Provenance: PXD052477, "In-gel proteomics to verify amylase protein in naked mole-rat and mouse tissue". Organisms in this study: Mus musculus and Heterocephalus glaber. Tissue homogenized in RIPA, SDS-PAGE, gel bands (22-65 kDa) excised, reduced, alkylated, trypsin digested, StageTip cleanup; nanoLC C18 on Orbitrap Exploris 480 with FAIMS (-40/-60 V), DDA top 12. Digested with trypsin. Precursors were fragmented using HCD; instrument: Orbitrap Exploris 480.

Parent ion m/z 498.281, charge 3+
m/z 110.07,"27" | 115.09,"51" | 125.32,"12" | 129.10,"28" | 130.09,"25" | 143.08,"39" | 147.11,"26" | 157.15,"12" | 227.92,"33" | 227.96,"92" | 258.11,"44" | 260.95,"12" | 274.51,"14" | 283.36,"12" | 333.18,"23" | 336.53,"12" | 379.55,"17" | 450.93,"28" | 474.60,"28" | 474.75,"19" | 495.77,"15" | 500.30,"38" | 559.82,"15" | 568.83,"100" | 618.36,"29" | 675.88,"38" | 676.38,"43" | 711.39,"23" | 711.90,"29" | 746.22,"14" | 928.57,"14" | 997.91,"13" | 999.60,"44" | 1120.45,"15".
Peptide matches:
- AADVHAVRQVLGEK (99%)
Modified residues: none | Formula: C64H109N21O20 | Calculated monoisotopic mass: 1491.8158 Da | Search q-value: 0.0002 | Residues the ladder does not order: V7-Q9, V10-L11, G12-E13
What each peak is: y10(2+) 568.83, a2 115.09, b3 258.11, y9 999.60, y12(2+) M+1 676.38, b2 143.08, y12(2+) 675.88, y9(2+) 500.30, y11(2+) 618.36, y13(3+) 474.60, y1-18 129.10, immonium H 110.07, y1 147.11, y1-17 130.09, y3 333.18, y13(2+) 711.39, b9(2+) 474.75, y10-18(2+) 559.82, y8 928.57